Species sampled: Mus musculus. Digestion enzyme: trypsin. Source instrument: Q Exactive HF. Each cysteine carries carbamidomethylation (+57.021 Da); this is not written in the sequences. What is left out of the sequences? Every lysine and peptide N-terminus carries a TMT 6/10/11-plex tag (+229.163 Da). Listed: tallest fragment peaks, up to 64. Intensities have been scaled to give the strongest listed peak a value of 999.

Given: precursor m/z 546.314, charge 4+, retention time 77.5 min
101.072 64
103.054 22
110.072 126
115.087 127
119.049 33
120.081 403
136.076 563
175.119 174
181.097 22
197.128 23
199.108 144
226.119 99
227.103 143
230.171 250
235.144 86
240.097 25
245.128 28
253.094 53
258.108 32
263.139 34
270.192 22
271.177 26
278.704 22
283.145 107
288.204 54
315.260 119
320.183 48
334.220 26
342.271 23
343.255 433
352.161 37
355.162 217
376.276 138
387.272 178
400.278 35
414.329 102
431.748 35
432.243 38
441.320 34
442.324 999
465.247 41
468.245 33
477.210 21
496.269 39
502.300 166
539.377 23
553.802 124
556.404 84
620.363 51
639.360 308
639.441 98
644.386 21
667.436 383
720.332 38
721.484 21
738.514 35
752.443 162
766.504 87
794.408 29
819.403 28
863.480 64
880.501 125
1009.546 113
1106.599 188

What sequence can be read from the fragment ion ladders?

The precursor ion (m/z 546.314, charge 4+) has a neutral mass of 2181.227 Da.

The y series goes from the C-terminus, and its starting value is water plus a proton (19.018):
y1 175.119: +156.101 = R
y2 288.204: +113.085 = L/I
y3 387.272: +99.068 = V
y4 502.300: +115.028 = D
y5 639.360: +137.060 = H
y6 752.443: +113.083 = L/I
y7 880.501: +128.058 = Q
y8 1009.546: +129.045 = E
y9 1106.599: +97.053 = P
Mass difference, last y ion to MH+: 1075.64 = a gap of unknown composition

b ladder (N-terminus first), start = proton (1.007):
b1 343.255: +342.248 = L/I with the terminal +229.16
b2 442.324: +99.069 = V
b3 539.377: +97.053 = P
b4 667.436: +128.059 = Q
b5 766.504: +99.068 = V

b 766.504 plus y 1106.599 differs from the neutral mass plus two protons by 310.14 = a gap consistent with F + Y

Partial sequence: LVPQV(310.14 Da)PEQLHDVLR. Any L could be I.

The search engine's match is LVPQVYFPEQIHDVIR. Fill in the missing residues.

- YF: calculated 310.132, observed 310.14
Peptide mass: 2181.215 Da (calculated).

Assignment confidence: very high
Assignments: Imm-Q = 101.072, Imm-H = 110.072, Imm-F = 120.081, Imm-Y = 136.076, y1 = 175.119, int(VP) = 197.128, int(PE-CO) = 199.108, int(PQ) = 226.119, int(PE) = 227.103, cleaved tag = 230.171, int(VY-CO) = 235.144, int(EQ-H2O) = 240.097, int(FP) = 245.128, int(HD) = 253.094, int(EQ) = 258.108, int(VY) = 263.139, y2-H2O = 270.192, y2-NH3 = 271.177, y2 = 288.204, a1 = 315.260, y5++ = 320.183, b1 = 343.255, int(HDV) = 352.161, int(PEQ) = 355.162, y3 = 387.272, a2 = 414.329, y7-H2O++ = 431.748, y7-NH3++ = 432.243, b2 = 442.324, int(IHDV) = 465.247, int(PEQI) = 468.245, y8-H2O++ = 496.269, y4 = 502.300, b3 = 539.377, y9++ = 553.802, y5 = 639.360, a4 = 639.441, b4 = 667.436, int(PEQIHD) = 720.332, a5 = 738.514, y6 = 752.443, b5 = 766.504, y7-NH3 = 863.480, y7 = 880.501, y8 = 1009.546, y9 = 1106.599